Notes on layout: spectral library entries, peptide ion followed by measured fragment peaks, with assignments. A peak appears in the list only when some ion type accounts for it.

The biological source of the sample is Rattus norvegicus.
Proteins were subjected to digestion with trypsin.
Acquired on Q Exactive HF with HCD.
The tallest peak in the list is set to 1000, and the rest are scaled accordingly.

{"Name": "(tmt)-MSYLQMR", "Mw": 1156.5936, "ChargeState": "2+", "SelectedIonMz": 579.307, "mz_array": [101.071,104.054,112.087,136.076,158.093,175.119,230.171,289.133,361.211,448.242,547.306,570.302,611.307,724.391,797.395,852.448], "intensity_array": [334,133,110,469,205,730,1000,156,132,106,122,90,364,332,221,301], "label": ["imm(Q)","imm(M)","imm(R-NH3)","imm(Y)","y(1)-NH3","y(1)","cleaved tag","y(2)-NH3","b(1)","b(2)","y(4)","parent-H2O(2+)","b(3)","b(4)","y(6)","b(5)"]}
Confidence: high

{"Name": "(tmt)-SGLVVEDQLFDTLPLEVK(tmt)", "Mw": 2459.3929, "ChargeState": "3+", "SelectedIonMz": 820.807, "mz_array": [101.071,102.056,120.081,230.171,324.230,340.188,344.148,373.136,376.276,407.760,475.346,586.381,604.390,685.450,717.476,814.521,929.515,1057.572,1170.649,1317.718], "intensity_array": [60,83,220,219,69,75,64,83,624,137,210,249,160,260,72,1000,126,240,166,62], "label": ["imm(Q)","imm(E)","imm(F)","cleaved tag","int LPL","int PLE","int VED","int EDQ","y(1)","y(5)(2+)","y(2)","b(4)","y(3)","b(5)","y(4)","y(5)","b(7)","b(8)","b(9)","b(10)"]}
Confidence: high